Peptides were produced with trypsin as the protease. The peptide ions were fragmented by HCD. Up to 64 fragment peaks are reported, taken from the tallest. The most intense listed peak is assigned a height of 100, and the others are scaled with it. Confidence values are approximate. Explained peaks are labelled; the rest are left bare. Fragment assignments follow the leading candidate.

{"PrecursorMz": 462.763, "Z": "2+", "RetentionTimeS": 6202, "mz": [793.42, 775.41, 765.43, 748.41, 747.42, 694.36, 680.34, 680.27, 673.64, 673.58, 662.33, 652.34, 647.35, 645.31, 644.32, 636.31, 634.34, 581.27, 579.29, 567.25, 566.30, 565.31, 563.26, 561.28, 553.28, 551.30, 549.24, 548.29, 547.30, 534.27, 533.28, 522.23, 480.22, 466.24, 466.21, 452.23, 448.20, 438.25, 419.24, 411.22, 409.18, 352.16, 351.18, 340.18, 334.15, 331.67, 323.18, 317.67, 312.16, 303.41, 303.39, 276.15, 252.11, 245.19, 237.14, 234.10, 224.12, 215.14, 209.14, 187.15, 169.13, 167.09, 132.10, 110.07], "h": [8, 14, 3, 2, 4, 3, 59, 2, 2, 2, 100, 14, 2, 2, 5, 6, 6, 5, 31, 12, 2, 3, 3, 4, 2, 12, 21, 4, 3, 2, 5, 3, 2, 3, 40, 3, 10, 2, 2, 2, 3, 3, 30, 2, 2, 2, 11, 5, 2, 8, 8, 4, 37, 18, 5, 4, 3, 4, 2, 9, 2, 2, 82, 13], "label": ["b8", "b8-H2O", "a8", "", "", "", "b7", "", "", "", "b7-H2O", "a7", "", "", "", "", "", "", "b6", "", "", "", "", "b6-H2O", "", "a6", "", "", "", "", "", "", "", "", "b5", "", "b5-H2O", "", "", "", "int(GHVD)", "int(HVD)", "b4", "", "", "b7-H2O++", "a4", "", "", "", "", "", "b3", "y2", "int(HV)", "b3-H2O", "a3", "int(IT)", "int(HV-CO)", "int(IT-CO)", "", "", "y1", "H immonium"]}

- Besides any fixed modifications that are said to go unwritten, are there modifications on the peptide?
  No, there is none to report.

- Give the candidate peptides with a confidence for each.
  GGHVDITIL (almost certain)

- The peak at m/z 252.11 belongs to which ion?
  The peak at m/z 252.11 is assigned to b3, which represents the first 3 residues (GGH), charge 1+.

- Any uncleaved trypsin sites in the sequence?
  None.